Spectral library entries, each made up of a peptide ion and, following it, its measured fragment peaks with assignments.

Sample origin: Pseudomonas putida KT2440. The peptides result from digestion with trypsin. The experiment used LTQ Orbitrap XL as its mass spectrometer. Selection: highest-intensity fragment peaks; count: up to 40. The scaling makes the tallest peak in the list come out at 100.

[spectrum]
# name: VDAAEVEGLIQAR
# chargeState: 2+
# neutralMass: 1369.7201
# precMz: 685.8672
Ion at 102.055, int. 22.1 "imm E";
Ion at 120.081, int. 100.0;
Ion at 129.102, int. 17.2;
Ion at 136.075, int. 10.3;
Ion at 169.133, int. 4.6;
Ion at 173.129, int. 9.2;
Ion at 175.118, int. 27.0 "y1";
Ion at 201.087, int. 12.2 "int. AE";
Ion at 215.102, int. 47.2 "b2";
Ion at 286.139, int. 50.3 "b3";
Ion at 288.203, int. 22.0;
Ion at 357.176, int. 4.6 "b4";
Ion at 374.213, int. 5.2 "y3";
Ion at 387.148, int. 17.4 "int. DAAE";
Ion at 486.218, int. 19.6 "b5";
Ion at 487.298, int. 16.2 "y4";
Ion at 530.334, int. 17.6;
Ion at 601.367, int. 20.7;
Ion at 657.404, int. 67.8 "y6";
Ion at 667.416, int. 4.8;
Ion at 786.445, int. 83.2 "y7";
Ion at 885.513, int. 67.1 "y8";
Ion at 1014.554, int. 44.0 "y9";
Ion at 1085.599, int. 10.8 "y10"
Estimated confidence: confident

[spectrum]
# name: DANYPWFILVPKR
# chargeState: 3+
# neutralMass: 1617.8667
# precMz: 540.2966
Ion at 120.081, int. 100.0 "imm F";
Ion at 129.102, int. 35.1;
Ion at 136.076, int. 29.8 "imm Y";
Ion at 159.076, int. 32.4 "a2";
Ion at 159.091, int. 10.1 "imm W";
Ion at 173.128, int. 6.5;
Ion at 175.118, int. 15.4 "y1";
Ion at 187.071, int. 12.9 "b2";
Ion at 201.124, int. 5.5;
Ion at 215.138, int. 8.3;
Ion at 233.164, int. 11.4;
Ion at 250.119, int. 7.9;
Ion at 256.145, int. 6.1 "int. PW-CO";
Ion at 284.138, int. 19.7 "int. PW";
Ion at 301.113, int. 5.3 "b3";
Ion at 400.265, int. 14.5 "y3";
Ion at 492.235, int. 8.4;
Ion at 578.356, int. 14.0 "y9^2";
Ion at 605.317, int. 2.8;
Ion at 612.419, int. 18.4 "y5";
Ion at 659.324, int. 14.3;
Ion at 711.362, int. 9.6;
Ion at 711.857, int. 11.7;
Ion at 725.512, int. 15.5 "y6";
Ion at 872.573, int. 10.2 "y7"
Estimated confidence: confident